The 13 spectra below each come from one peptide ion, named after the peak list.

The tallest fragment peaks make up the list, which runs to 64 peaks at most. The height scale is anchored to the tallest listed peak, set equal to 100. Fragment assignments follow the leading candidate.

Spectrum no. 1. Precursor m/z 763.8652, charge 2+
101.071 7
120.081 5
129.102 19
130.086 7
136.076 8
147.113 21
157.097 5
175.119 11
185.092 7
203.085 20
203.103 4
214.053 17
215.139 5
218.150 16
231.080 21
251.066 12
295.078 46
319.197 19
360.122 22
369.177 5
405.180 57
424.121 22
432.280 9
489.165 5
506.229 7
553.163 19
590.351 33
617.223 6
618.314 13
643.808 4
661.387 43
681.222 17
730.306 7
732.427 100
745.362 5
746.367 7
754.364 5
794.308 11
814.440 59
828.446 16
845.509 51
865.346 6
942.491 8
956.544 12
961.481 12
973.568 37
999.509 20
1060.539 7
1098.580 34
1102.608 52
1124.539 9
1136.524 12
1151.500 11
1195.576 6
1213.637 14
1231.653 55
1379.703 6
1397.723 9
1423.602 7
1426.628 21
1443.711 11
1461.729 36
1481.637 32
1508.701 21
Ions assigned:
| m/z | ion |
|---|---|
| 175.119 | y1 +R |
| 618.314 | y5 |
| 814.440 | y7 +PV |
| 961.481 | y8 +M[+15.9949] |
| 1124.539 | y9 +Y |
| 1195.576 | y10 +A |
| 203.103 | b2 +TT |
| 1060.539 | y9-CH4SO |
| 185.092 | b2-H2O |
| 101.071 | immonium Q |
| 136.076 | immonium Y |
Potential peptides:
1. TTEAYM[+15.9949]PVLDSQR, strong
Molecular formula: C64H103N17O24S | Explained intensity: 12%

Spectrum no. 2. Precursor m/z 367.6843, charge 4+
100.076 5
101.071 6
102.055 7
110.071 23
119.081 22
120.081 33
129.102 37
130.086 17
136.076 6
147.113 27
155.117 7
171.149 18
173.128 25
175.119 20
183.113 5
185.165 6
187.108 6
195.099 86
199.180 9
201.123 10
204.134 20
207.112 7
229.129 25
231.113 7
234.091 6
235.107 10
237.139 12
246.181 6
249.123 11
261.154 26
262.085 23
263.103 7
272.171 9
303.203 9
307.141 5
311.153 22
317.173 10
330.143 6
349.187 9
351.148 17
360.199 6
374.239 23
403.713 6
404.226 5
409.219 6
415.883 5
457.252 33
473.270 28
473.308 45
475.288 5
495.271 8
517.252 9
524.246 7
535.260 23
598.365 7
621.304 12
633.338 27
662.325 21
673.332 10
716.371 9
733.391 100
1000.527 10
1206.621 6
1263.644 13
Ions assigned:
| m/z | ion |
|---|---|
| 147.113 | y1 +K |
| 204.134 | y2 +G |
| 403.713 | y7++ |
| 662.325 | b5 |
| 129.102 | y1-H2O |
| 130.086 | y1-NH3 |
| 187.108 | y2-NH3 |
| 101.071 | immonium Q |
| 102.055 | immonium E |
| 120.081 | immonium F |
Potential peptides:
1. KEFEQQM[+15.9949]DVLGK, strong
Molecular formula: C63H102N16O22S | Explained intensity: 17%

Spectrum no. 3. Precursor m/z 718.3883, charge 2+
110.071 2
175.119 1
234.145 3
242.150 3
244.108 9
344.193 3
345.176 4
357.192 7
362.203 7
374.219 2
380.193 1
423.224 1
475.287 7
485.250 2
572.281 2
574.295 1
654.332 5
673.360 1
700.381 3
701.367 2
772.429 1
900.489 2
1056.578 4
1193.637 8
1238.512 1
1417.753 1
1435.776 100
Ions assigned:
| m/z | ion |
|---|---|
| 175.119 | y1 +R |
| 574.295 | y6 |
| 673.360 | y7 +V |
| 772.429 | y8 +V |
| 900.489 | y9 +Q |
| 1056.578 | y11 +GV |
| 1193.637 | y12 +H |
| 380.193 | b3 +LEH |
| 423.224 | b8-NH3++ |
| 110.071 | immonium H |
Potential peptides:
1. LEHGVQVVSGTPGR, strong
Molecular formula: C61H102N20O20 | Explained intensity: 12%

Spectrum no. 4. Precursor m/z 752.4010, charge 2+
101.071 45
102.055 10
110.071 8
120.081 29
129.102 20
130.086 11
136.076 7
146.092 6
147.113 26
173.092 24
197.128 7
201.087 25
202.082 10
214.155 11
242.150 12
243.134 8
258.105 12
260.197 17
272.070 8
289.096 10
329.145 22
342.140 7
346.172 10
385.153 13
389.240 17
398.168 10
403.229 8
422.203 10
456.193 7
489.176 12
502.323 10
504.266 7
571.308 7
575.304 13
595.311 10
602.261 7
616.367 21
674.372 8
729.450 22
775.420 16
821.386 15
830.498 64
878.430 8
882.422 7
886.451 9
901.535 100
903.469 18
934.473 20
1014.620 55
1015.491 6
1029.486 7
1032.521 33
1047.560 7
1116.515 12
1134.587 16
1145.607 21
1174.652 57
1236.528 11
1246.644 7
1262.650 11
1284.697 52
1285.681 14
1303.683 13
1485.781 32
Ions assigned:
| m/z | ion |
|---|---|
| 147.113 | y1 +K |
| 821.386 | y7 |
| 934.473 | y8 +L |
| 1047.560 | y9 +L |
| 1134.587 | y10 +S |
| 1262.650 | y11 +Q |
| 242.150 | b2 +QL |
| 129.102 | y1-H2O |
| 130.086 | y1-NH3 |
| 101.071 | a1 |
| 214.155 | a2 |
| 102.055 | immonium E |
Potential peptides:
1. QLQSLLDESLETK, very strong
Molecular formula: C64H110N16O25 | Explained intensity: 18%

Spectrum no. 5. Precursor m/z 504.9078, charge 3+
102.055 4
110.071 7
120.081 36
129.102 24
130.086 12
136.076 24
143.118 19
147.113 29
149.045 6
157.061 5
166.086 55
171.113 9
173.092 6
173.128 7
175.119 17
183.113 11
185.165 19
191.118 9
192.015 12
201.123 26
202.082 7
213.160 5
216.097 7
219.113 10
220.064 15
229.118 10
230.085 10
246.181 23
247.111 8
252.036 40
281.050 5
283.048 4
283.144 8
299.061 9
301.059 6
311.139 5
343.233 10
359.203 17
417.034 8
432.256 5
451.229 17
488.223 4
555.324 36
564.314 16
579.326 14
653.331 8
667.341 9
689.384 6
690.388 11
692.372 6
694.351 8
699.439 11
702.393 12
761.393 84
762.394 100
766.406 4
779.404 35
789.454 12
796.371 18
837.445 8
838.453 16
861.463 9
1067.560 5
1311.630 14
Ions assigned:
| m/z | ion |
|---|---|
| 175.119 | y1 +R |
| 359.203 | y3 +PS |
| 555.324 | y5 +PV |
| 702.393 | y6 +F |
| 1067.560 | y9 +VEH |
| 1311.630 | y11 +DE |
| 202.082 | b2 +SN |
| 102.055 | immonium E |
| 110.071 | immonium H |
| 120.081 | immonium F |
Potential peptides:
1. SNDEVEHFPVPSR, strong
Molecular formula: C65H97N19O23 | Explained intensity: 15%

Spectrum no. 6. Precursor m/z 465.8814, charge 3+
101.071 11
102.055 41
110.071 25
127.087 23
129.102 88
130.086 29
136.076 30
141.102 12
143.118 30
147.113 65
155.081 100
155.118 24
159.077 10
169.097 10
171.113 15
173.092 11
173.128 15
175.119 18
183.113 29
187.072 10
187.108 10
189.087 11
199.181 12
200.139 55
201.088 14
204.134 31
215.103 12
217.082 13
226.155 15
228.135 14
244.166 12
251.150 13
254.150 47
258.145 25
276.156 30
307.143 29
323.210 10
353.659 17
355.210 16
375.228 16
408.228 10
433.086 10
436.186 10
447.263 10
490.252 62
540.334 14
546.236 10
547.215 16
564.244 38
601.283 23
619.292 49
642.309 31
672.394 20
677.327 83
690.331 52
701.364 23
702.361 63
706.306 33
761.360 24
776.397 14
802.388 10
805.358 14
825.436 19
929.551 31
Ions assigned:
| m/z | ion |
|---|---|
| 147.113 | y1 +K |
| 276.156 | y2 +E |
| 375.228 | y3 +V |
| 490.252 | y4 +D |
| 619.292 | y5 +E |
| 690.331 | y6 +A |
| 805.358 | y7 +D |
| 706.306 | b6 |
| 353.659 | b6++ |
| 129.102 | y1-H2O |
| 130.086 | y1-NH3 |
| 258.145 | y2-H2O |
| 601.283 | y5-H2O |
| 642.309 | b6-CH4SO |
| 102.055 | immonium E |
Potential peptides:
1. M[+15.9949]KVDTDAEDVEK, very strong
Molecular formula: C56H94N14O25S | Explained intensity: 35%

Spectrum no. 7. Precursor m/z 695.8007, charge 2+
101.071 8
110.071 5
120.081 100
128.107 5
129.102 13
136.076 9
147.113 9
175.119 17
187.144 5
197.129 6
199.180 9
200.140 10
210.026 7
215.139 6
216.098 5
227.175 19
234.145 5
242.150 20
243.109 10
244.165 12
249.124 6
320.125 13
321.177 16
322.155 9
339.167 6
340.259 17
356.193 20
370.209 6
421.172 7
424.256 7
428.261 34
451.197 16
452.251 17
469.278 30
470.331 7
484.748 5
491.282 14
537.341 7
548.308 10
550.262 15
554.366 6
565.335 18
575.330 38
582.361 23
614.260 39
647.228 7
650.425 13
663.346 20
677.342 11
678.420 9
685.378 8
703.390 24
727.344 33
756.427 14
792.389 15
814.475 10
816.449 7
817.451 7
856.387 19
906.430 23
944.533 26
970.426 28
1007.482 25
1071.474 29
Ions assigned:
| m/z | ion |
|---|---|
| 175.119 | y1 +R |
| 322.155 | y2 +M[+15.9949] |
| 451.197 | y3 +E |
| 614.260 | y4 +Y |
| 727.344 | y5 +L |
| 856.387 | y6 +E |
| 970.426 | y7 +N |
| 1071.474 | y8 +T |
| 320.125 | b3 +DGF |
| 421.172 | b4 +T |
| 550.262 | y4-CH4SO |
| 663.346 | y5-CH4SO |
| 792.389 | y6-CH4SO |
| 906.430 | y7-CH4SO |
| 1007.482 | y8-CH4SO |
| 647.228 | b6-NH3 |
| 120.081 | immonium F |
| 136.076 | immonium Y |
Potential peptides:
1. DGFTNELYEM[+15.9949]R, very strong
Molecular formula: C59H87N15O22S | Explained intensity: 43%

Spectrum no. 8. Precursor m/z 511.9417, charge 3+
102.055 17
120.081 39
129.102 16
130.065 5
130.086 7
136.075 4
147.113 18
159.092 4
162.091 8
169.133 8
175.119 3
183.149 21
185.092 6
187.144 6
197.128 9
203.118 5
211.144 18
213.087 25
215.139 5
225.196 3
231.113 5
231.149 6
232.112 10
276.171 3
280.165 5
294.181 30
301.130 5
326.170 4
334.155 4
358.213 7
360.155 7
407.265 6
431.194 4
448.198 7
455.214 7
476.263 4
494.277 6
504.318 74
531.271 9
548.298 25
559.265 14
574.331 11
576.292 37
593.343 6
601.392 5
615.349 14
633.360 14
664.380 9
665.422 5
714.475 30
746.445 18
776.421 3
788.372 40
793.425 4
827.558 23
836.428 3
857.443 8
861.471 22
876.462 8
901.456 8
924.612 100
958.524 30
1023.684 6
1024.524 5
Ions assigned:
| m/z | ion |
|---|---|
| 147.113 | y1 +K |
| 294.181 | y2 +F |
| 407.265 | y3 +L |
| 504.318 | y4 +P |
| 633.360 | y5 +E |
| 746.445 | y6 +I |
| 861.471 | y7 +D |
| 958.524 | y8 +P |
| 576.292 | b4 |
| 788.372 | b6 +PD |
| 901.456 | b7 +I |
| 129.102 | y1-H2O |
| 130.086 | y1-NH3 |
| 276.171 | y2-H2O |
| 615.349 | y5-H2O |
| 559.265 | b4-NH3 |
| 548.298 | a4 |
| 183.149 | int PL-CO |
| 185.092 | int PD-CO |
| 211.144 | int PL |
| 213.087 | int PD |
| 301.130 | int NW |
| 326.170 | int PDI |
| 334.155 | int WF |
| 358.213 | int PLF |
| 360.155 | int FPD |
| 448.198 | int NWF |
| 455.214 | int PDIE |
| 102.055 | immonium E |
| 120.081 | immonium F |
| 159.092 | immonium W |
Potential peptides:
1. KNWFPDIEPLFK, very strong
Molecular formula: C76H108N16O18 | Explained intensity: 62%

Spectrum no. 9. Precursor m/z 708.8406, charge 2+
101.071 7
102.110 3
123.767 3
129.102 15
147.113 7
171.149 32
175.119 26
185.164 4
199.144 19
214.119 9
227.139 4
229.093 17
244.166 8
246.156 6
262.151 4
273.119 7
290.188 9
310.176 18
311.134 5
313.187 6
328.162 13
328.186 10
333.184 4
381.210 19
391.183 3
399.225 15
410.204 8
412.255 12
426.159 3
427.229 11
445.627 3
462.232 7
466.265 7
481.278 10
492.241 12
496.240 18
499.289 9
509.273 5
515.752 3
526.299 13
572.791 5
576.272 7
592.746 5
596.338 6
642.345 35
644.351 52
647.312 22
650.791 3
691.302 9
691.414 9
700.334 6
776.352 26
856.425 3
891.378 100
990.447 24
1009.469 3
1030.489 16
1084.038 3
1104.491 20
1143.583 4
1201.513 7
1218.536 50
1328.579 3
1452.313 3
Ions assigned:
| m/z | ion |
|---|---|
| 175.119 | y1 +R |
| 246.156 | y2 +A |
| 462.232 | y4 +SE |
| 576.272 | y5 +N |
| 647.312 | y6 +A |
| 776.352 | y7 +E |
| 891.378 | y8 +D |
| 990.447 | y9 +V |
| 1104.491 | y10 +N |
| 1218.536 | y11 +N |
| 199.144 | b2 +VV |
| 313.187 | b3 +N |
| 427.229 | b4 +N |
| 526.299 | b5 +V |
| 1201.513 | y11-NH3 |
| 650.791 | y12-NH3++ |
| 410.204 | b4-NH3 |
| 509.273 | b5-NH3 |
| 171.149 | a2 |
| 214.119 | int VN |
| 229.093 | int NN |
| 273.119 | int ANS |
| 328.162 | int VNN |
Potential peptides:
1. VVNNVDEANSEAR, very strong
Molecular formula: C56H93N19O24 | Explained intensity: 54%

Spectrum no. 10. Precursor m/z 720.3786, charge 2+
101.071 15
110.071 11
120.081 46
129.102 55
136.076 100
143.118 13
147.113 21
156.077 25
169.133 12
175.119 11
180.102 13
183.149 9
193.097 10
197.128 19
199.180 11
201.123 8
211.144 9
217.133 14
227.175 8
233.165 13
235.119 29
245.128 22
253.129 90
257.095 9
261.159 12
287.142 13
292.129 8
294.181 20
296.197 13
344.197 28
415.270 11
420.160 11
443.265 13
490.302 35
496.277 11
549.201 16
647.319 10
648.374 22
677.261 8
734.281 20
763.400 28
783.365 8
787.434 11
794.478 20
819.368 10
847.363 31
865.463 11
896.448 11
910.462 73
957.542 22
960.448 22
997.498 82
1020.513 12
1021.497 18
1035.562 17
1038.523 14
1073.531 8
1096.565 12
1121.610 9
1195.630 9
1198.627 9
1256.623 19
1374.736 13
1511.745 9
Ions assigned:
| m/z | ion |
|---|---|
| 147.113 | y1 +K |
| 997.498 | y9 |
| 1096.565 | y10 +V |
| 1195.630 | y11 +V |
| 245.128 | b2 +FP |
| 344.197 | b3 +V |
| 443.265 | b4 +V |
| 129.102 | y1-H2O |
| 201.123 | y2-NH3 |
| 217.133 | a2 |
| 415.270 | a4 |
| 296.197 | int PVV |
| 120.081 | immonium F |
| 136.076 | immonium Y |
Potential peptides:
1. FPVVPFYDSAVAK, strong
Molecular formula: C71H102N14O18 | Explained intensity: 33%

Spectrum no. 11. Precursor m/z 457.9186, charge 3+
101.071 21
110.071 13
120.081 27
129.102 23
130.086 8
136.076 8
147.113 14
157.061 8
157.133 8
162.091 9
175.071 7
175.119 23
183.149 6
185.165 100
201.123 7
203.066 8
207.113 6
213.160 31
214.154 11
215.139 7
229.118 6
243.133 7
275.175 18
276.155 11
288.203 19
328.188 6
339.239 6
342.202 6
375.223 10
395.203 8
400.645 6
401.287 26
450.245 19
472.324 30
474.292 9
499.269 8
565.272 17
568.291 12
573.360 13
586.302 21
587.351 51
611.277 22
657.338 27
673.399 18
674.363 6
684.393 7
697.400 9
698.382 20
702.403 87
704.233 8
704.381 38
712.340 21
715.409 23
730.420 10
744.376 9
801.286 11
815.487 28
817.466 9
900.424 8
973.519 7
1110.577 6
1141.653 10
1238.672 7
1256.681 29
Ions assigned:
| m/z | ion |
|---|---|
| 175.119 | y1 +R |
| 288.203 | y2 +L |
| 401.287 | y3 +L |
| 472.324 | y4 +A |
| 587.351 | y5 +D |
| 715.409 | y6 +Q |
| 339.239 | b3 +KPL |
| 499.269 | b4 +C[+57.0215] |
| 586.302 | b5 +S |
| 657.338 | b6 +A |
| 900.424 | b8 +QD |
| 697.400 | y6-H2O |
| 698.382 | y6-NH3 |
| 568.291 | b5-H2O |
| 101.071 | immonium Q |
Potential peptides:
1. KPLC[+57.0215]SAQDALLR, very strong
Molecular formula: C58H102N18O18S | Explained intensity: 28%

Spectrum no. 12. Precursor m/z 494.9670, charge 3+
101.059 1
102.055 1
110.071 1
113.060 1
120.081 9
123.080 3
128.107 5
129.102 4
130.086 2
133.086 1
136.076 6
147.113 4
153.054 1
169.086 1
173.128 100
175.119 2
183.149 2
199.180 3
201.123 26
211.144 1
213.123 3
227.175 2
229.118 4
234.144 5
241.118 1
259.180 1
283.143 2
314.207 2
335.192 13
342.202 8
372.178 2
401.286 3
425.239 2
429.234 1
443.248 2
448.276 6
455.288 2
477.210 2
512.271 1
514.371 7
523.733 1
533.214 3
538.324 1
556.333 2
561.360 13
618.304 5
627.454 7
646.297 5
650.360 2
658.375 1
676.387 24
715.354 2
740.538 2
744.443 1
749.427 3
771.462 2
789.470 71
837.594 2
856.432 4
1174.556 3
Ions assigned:
| m/z | ion |
|---|---|
| 175.119 | y1 +R |
| 401.286 | y3 +IL |
| 514.371 | y4 +I |
| 627.454 | y5 +I |
| 740.538 | y6 +L |
| 837.594 | y7 +P |
| 533.214 | b4 |
| 646.297 | b5 +L |
| 372.178 | b6++ +P |
| 856.432 | b7 +L |
| 618.304 | a5 |
| 102.055 | immonium E |
Potential peptides:
1. SREC[+57.0215]LPLIIILR, strong
Molecular formula: C66H119N19O17S | Explained intensity: 11%

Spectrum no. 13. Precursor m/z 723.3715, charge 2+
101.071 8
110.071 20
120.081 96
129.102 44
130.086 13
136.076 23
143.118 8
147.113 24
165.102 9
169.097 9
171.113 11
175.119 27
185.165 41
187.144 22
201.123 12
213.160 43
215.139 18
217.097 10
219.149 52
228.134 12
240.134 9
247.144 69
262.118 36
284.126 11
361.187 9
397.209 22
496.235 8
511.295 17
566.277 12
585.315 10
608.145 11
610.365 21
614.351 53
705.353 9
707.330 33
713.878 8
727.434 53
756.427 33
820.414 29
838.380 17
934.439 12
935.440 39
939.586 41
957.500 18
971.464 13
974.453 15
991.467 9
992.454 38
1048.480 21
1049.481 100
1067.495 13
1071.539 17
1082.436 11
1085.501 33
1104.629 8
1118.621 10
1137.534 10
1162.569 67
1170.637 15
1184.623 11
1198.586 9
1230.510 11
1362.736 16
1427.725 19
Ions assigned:
| m/z | ion |
|---|---|
| 147.113 | y1 +K |
| 756.427 | y7 |
| 957.500 | y9 +SN |
| 1184.623 | y11 +LN |
| 262.118 | b2 +FN |
| 129.102 | y1-H2O |
| 130.086 | y1-NH3 |
| 120.081 | immonium F |
Potential peptides:
1. FNLNSNPNGIDIK, strong
Molecular formula: C63H100N18O21 | Explained intensity: 18%

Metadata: The sample analysed here came from Nicotiana benthamiana. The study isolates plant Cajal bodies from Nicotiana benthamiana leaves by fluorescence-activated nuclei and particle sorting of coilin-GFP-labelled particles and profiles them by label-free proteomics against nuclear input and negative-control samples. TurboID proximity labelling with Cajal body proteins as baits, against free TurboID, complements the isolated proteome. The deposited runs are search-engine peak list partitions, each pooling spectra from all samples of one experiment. Proteins were digested with trypsin. The peak lists were processed by MaxQuant, which moves fragments of known charge to their 1+ m/z.